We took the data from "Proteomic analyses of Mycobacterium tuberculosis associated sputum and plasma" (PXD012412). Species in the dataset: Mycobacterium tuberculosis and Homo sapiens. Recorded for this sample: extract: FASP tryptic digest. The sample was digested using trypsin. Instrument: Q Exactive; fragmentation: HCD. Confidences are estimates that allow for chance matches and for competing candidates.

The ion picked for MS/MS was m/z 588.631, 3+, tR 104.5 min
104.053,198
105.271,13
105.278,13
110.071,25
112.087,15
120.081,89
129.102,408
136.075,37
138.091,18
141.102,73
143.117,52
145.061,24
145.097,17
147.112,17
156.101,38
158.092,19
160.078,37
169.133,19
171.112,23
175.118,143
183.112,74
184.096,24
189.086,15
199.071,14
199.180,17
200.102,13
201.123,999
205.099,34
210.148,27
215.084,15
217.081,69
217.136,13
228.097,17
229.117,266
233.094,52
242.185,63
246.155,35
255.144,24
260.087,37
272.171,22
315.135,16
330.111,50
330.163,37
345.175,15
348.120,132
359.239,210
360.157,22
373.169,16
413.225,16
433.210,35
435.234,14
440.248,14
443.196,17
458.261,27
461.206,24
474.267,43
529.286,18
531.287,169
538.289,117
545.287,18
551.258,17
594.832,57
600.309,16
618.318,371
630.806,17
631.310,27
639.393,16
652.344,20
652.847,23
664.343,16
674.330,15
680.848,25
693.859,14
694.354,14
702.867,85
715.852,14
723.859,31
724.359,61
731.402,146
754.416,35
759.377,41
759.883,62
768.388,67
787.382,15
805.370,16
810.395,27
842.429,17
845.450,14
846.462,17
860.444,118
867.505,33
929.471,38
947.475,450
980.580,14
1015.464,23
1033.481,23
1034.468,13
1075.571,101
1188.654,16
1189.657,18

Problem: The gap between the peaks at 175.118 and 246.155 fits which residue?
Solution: Measured gap 71.037 versus residue mass 71.037: a match to alanine (A).

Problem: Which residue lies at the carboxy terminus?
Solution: R (arginine).

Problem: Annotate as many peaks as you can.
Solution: {"175.118": "y1", "246.155": "y2", "359.239": "y3", "474.267": "y4", "531.287": "y5", "618.318": "y6", "731.402": "y7", "860.444": "y8", "947.475": "y9", "1075.571": "y10", "538.289": "y10++", "1188.654": "y11", "594.832": "y11++", "652.344": "y12++", "702.867": "y13++", "768.388": "y14++", "229.117": "b2", "360.157": "b3", "461.206": "b4", "1033.481": "b9", "158.092": "y1-NH3", "600.309": "y6-H2O", "842.429": "y8-H2O", "929.471": "y9-H2O", "529.286": "y10-H2O++", "693.859": "y13-H2O++", "694.354": "y13-NH3++", "759.377": "y14-H2O++", "443.196": "b4-H2O", "1015.464": "b9-H2O", "201.123": "a2", "433.210": "a4", "145.061": "internal-SG", "189.086": "internal-TD-CO", "199.071": "internal-TD-H2O", "205.099": "internal-MT-CO", "215.084": "internal-MT-H2O", "217.081": "internal-TD", "233.094": "internal-MT", "242.185": "internal-LK", "260.087": "internal-SGD", "330.111": "internal-MTD-H2O", "330.163": "internal-TDL", "345.175": "internal-KSE", "348.120": "internal-MTD", "373.169": "internal-ISGD", "458.261": "internal-TDLK", "104.053": "imm. M", "112.087": "imm. R-NH3", "652.847": "y12++ isotope", "759.883": "y14-H2O++ isotope", "1189.657": "y11 isotope"}

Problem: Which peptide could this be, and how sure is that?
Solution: DLMTDLKSEISGDLAR 0.99

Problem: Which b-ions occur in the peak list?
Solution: b2, b3, b4 and b9.